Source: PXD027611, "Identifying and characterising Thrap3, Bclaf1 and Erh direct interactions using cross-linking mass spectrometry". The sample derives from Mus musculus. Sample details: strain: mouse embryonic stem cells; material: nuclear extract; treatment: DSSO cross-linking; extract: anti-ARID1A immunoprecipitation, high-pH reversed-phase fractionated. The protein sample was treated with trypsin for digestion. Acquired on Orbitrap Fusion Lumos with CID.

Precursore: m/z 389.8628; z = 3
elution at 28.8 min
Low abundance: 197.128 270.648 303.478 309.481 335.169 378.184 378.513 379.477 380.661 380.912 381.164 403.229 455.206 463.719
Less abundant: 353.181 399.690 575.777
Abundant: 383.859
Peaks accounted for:
y4 2+: 270.648
y5 2+ +E: 335.169
y6 2+ +E: 399.690
y7 2+ +Q: 463.719
y7 3+: 309.481
y7-NH3 2+: 455.206
b3-NH3: 353.181
parent-H2O 3+: 383.859
Putative IDs:
- QLQEELDHR | 0.99
Formula: C48H78N16O18; Matched intensity: 71%; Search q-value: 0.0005; From protein: Pericentrin (Pcnt, P48725); Position in protein: 1733-1741; Neutral mass: 1166.567 Da; Order not fixed by the main ion series: Q1-L2, L6-R9